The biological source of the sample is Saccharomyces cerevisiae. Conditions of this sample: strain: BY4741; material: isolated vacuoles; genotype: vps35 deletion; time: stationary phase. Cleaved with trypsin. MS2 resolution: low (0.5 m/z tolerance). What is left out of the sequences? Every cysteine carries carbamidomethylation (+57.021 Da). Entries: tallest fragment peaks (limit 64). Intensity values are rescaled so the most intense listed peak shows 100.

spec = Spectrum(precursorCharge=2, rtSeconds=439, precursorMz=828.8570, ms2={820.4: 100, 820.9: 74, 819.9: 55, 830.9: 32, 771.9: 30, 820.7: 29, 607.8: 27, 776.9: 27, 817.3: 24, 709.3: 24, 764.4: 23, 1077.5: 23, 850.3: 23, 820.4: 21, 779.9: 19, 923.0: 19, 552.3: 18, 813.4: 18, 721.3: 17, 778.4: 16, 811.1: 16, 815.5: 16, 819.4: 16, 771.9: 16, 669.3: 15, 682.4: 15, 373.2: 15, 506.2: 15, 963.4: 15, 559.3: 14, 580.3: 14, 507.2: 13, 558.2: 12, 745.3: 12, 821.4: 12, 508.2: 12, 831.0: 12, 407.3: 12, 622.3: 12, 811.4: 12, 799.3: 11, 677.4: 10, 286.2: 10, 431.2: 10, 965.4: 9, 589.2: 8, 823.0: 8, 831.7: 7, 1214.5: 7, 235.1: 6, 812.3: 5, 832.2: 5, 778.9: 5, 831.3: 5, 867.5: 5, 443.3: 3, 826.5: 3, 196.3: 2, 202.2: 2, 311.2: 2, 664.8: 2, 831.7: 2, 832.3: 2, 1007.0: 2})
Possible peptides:
  NTINHNLNDDDEDK	secure
Mods: none | Precursor error: -1.7 ppm | Matched intensity: 27% | Protein: Protein PAR32 (PAR32, Q12515) | Location: 252-265 | Organism: Saccharomyces cerevisiae | Measured neutral mass: 1655.699 Da | Stretches of unproven order: N8-D10, D11-K14
Peak labels:
ion	m/z
y4	506.2
y7	850.3
y8	963.4
y9	1077.5
y10	1214.5
y10++	607.8
y11++	664.8
y12++	721.3
y13++	771.9
b4	443.3
b5	580.3
y3-H2O	373.2
b3-H2O	311.2
b6-NH3	677.4
a5	552.3
parent-H2O++	819.9